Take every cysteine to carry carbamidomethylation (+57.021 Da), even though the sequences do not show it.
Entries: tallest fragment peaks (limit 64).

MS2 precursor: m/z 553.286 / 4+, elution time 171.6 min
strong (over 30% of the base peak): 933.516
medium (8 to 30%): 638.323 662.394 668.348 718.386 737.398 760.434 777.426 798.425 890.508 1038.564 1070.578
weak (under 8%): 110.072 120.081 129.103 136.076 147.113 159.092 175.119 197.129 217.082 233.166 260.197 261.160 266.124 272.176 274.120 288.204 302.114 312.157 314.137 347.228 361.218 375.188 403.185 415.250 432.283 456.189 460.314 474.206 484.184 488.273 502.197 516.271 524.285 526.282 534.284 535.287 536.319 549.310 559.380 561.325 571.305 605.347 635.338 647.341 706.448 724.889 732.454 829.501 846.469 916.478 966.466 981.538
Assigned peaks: y1 +R at 175.119, y3 +SV at 361.218, y4 +Y at 524.285, y5 +N at 638.323, y6 +V at 737.398, y8 +PV at 933.516, y9 +H at 1070.578, y12++ +AGH at 668.348, y13++ +I at 724.889, y14++ +F at 798.425, b4 at 502.197, y8-NH3 at 916.478, y15-NH3++ at 846.469, b4-H2O at 484.184, int(PV) at 197.129, int(IF-CO) at 233.166, int(IF) at 261.160, int(AGH) at 266.124, int(DW-CO) at 274.120, int(DW) at 302.114, int(AGHH) at 403.185, Imm-H at 110.072, Imm-F at 120.081, Imm-Y at 136.076, Imm-W at 159.092
Sequence: EADWIFIAGHHPVVNYSVR (99%)
Theoretical neutral mass: 2209.1069 Da | Share of listed intensity explained: 55% | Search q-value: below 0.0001 | Precursor neutral mass: 2209.115 Da | Stretches of unproven order: E1-W4, A8-H10, P12-V13, S17-V18

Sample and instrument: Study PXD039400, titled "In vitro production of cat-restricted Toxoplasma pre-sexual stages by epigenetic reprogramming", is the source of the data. The study's record names Homo sapiens and Toxoplasma gondii RH. Digest: trypsin. MS instrument: Q Exactive HF.